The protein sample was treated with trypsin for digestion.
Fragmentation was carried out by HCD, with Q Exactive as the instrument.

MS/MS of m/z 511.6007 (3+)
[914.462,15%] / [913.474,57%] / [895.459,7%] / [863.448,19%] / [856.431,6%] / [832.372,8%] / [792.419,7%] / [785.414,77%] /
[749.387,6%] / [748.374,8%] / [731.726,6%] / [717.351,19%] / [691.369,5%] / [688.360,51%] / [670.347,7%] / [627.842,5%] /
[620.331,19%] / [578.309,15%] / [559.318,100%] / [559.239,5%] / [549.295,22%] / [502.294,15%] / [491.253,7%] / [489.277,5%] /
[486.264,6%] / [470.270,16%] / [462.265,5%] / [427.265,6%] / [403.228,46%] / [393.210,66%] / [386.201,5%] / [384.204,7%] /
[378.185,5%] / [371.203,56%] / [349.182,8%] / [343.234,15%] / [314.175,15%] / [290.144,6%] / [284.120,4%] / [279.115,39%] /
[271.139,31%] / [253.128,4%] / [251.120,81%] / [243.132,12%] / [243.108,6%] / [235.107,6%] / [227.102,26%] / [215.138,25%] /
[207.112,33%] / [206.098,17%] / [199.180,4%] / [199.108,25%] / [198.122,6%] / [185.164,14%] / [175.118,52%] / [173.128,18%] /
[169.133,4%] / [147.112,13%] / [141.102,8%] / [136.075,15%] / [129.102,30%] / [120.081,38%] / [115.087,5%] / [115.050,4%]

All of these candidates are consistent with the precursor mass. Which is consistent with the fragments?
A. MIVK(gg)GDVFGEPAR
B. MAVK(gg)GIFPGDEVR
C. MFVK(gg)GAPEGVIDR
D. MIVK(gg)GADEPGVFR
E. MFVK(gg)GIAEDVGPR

Option C.

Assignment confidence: 0.99
Peak identities: 120.081 (immonium F), 175.118 (y(1)), 199.108 (internal-PE-CO), 227.102 (internal-PE), 251.120 (a(2)), 279.115 (b(2)), 290.144 (y(2)), 371.203 (internal-K(gg)GA), 378.185 (b(3)), 384.204 (y(7)-H2O++), 386.201 (y(3)-NH3), 393.210 (y(7)++), 403.228 (y(3)), 470.270 (internal-VK(gg)GA), 489.277 (internal-FVK(gg)), 502.294 (y(4)), 559.318 (y(5)), 578.309 (y(10)++), 627.842 (y(11)++), 670.347 (y(6)-H2O), 688.360 (y(6)), 748.374 (b(6)), 785.414 (y(7)), 895.459 (y(9)-H2O), 913.474 (y(9))